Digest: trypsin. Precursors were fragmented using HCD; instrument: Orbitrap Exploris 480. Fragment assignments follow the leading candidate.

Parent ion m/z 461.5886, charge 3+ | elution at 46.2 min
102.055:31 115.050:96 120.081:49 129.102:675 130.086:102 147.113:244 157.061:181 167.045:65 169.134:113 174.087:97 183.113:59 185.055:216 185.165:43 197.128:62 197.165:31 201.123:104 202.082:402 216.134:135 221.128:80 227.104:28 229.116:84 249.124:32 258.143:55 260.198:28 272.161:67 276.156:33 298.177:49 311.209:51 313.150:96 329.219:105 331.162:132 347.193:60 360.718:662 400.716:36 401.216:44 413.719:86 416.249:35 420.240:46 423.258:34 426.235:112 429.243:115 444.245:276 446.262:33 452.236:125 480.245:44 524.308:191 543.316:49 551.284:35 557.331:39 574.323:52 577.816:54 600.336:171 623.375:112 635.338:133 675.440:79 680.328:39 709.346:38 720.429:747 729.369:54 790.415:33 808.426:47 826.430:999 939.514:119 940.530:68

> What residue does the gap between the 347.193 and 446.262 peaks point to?
Spacing 99.069 -> valine (V), residue mass 99.068.

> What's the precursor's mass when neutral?
1381.744 Da, from (m/z − 1.00728) × 3.

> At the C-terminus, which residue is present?
Lysine (K).

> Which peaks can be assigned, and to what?
147.113 y1; 276.156 y2; 347.193 y3; 446.262 y4; 543.316 y5; 272.161 y5 2+; 600.336 y6; 826.430 y8; 413.719 y8 2+; 939.514 y9; 635.338 y12 2+; 229.116 b2; 444.245 b4; 557.331 b5; 129.102 y1-H2O; 130.086 y1-NH3; 258.143 y2-H2O; 808.426 y8-H2O; 426.235 b4-H2O; 201.123 a2; 416.249 a4; 311.209 internal SKI-H2O; 313.150 internal DSK-H2O; 329.219 internal SKI; 331.162 internal DSK; 480.245 internal PEGPV; 551.284 internal PEGPVA; 102.055 immonium E

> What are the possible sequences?
IDSKIPEGPVAEK (confidence 0.99)

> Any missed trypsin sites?
Total missed: 1 (after K4).

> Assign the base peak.
m/z: 826.430 | Ion: y8 | Description: the last 8 residues (PEGPVAEK), charge 1+